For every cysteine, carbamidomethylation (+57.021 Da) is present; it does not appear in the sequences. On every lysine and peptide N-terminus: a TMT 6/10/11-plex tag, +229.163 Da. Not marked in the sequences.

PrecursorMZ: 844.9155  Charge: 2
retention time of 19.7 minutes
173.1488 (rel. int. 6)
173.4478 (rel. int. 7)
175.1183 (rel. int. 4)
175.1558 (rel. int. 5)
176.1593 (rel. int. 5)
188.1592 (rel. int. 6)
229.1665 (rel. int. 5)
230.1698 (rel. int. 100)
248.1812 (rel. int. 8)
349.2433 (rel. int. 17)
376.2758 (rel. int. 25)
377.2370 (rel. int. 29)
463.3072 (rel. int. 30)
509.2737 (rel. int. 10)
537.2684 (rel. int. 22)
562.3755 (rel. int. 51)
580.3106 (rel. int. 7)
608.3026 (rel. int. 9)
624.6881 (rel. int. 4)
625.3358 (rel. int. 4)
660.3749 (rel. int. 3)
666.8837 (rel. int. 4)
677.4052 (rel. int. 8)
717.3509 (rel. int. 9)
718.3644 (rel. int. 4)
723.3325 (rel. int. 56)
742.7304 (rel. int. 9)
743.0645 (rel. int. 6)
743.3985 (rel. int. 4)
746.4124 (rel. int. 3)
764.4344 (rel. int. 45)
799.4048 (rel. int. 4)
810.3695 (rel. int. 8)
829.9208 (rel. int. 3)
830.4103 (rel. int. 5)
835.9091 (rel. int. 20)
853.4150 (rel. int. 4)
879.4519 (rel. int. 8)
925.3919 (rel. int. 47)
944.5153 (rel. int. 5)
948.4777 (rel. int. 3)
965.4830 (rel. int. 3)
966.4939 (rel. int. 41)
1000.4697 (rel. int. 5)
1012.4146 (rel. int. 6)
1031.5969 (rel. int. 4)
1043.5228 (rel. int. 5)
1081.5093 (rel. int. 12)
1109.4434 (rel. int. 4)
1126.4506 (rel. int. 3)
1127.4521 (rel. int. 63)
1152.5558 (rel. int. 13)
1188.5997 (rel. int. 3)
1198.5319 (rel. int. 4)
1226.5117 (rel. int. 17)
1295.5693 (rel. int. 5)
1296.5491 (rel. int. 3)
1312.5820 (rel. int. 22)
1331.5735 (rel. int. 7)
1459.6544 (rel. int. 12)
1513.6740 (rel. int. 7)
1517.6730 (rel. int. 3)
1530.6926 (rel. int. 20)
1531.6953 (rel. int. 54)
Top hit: FCADSDSDVSK
Estimated confidence: 99%
PTMs: only the fixed ones
Formula: C65[13C]8H115N15[15N]2O26S
Calculated monoisotopic mass: 1687.8129 Da
Neutral mass: 1687.816 Da
Residues whose order the peaks leave open: none
Labelled peaks: 376.2758: y(1), 463.3072: y(2), 562.3755: y(3), 677.4052: y(4), 764.4344: y(5), 879.4519: y(6), 966.4939: y(7), 1081.5093: y(8), 1152.5558: y(9), 1312.5820: y(10), 377.2370: b(1), 537.2684: b(2), 608.3026: b(3), 723.3325: b(4), 810.3695: b(5), 925.3919: b(6), 1012.4146: b(7), 1127.4521: b(8), 1226.5117: b(9), 660.3749: y(4)-17, 948.4777: y(7)-18, 1295.5693: y(10)-17, 1109.4434: b(8)-18, 349.2433: a(1), 509.2737: a(2), 580.3106: a(3), 835.9091: parent-18^2, 230.1698: whole tag

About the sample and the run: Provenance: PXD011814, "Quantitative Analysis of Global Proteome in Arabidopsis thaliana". The sample comes from Arabidopsis thaliana. Sample conditions: material: seedling. Digestion of the proteins employed trypsin. Mass spectrometer: Q Exactive. Fragmentation method: HCD.